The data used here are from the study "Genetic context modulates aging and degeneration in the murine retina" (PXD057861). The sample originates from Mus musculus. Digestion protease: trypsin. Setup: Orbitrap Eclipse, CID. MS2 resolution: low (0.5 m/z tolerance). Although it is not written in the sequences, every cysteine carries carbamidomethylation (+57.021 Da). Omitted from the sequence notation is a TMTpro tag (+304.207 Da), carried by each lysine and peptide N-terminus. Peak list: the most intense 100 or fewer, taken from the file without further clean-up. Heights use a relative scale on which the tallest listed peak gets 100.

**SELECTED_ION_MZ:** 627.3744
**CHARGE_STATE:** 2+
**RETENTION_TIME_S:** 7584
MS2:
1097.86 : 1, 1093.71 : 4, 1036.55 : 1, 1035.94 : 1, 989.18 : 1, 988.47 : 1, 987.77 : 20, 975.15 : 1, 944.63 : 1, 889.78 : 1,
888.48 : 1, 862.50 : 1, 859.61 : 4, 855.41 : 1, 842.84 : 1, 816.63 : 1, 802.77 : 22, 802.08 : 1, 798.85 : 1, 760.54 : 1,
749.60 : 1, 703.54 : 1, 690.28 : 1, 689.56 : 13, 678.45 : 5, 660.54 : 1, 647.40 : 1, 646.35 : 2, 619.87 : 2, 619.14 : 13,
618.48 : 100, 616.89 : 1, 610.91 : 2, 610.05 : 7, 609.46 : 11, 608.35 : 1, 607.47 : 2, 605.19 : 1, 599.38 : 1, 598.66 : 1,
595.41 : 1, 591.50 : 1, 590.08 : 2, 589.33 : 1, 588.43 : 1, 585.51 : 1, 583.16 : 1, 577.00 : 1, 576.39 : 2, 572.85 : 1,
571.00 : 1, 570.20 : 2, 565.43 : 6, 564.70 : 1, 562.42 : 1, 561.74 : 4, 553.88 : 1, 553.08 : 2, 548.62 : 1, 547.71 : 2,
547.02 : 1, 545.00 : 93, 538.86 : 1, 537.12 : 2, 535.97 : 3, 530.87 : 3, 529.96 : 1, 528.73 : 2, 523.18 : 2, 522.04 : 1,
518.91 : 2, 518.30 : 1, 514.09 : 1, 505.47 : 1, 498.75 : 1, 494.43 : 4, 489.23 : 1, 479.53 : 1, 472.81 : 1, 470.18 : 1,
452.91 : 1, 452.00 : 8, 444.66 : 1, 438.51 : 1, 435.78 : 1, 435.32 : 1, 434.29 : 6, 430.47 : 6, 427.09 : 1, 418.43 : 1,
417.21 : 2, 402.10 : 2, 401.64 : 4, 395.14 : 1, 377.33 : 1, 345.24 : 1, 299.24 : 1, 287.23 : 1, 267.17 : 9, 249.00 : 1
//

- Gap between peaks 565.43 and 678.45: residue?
  For a gap of 113.02, the match is leucine or isoleucine (L/I), with residue mass 113.08.

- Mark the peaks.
  y2 (267.17), y5 (565.43), y6 (678.45), b3 (576.39), b4 (689.56), b5 (802.77), b6 (859.61), b7 (987.77), y4-H2O (434.29), parent-H2O^2 (618.48), parent-NH3^2 (619.14), y4-H2O+i (435.32)

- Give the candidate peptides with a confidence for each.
  SLALLGQTF
Estimated confidence: almost certain, 99%
Close rivals: none close